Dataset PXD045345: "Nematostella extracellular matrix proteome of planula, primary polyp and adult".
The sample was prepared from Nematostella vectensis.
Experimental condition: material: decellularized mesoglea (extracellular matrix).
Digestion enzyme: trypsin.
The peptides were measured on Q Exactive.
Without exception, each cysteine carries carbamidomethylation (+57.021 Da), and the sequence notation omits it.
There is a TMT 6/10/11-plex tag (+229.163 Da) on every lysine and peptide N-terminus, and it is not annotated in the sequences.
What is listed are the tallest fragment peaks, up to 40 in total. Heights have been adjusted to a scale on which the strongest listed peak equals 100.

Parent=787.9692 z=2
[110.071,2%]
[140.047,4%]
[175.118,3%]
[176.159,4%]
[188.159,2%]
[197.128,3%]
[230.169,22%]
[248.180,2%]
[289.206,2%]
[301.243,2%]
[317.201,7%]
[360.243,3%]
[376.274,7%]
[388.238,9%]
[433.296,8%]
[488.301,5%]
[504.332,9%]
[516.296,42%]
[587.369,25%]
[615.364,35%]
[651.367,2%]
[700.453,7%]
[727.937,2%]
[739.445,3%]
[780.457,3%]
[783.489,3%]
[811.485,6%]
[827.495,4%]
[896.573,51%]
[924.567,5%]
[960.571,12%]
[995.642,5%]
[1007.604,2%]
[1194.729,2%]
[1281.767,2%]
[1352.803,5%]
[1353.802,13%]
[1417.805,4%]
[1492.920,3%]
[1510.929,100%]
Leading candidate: SAQVPVIM(ox)AGK
Confidence: high
Alternative assignments: none close
Mods: oxidation on M8
Molecular formula: C64[13C]8H125N15[15N]2O19S
Monoisotopic mass: 1573.9267 Da
Explained intensity: 63%
Bonds covered: 9 of 10
Protein match: Talin (NEMVEDRAFT_v1g159935, A7RL15)
Residues: 1610-1620
Matched peaks: 230.17 (whole tag); 289.21 (a1); 317.20 (b1); 360.24 (a2); 376.27 (y1); 388.24 (b2); 433.30 (y2); 488.30 (a3); 504.33 (y3); 516.30 (b3); 587.37 (a4); 615.36 (b4); 651.37 (y4); 700.45 (y5-CH4SO); 783.49 (a6); 811.49 (b6); 896.57 (a7); 924.57 (b7); 960.57 (y7); 995.64 (y8-CH4SO); 1007.60 (b8-CH4SO); 1194.73 (y10-CH4SO)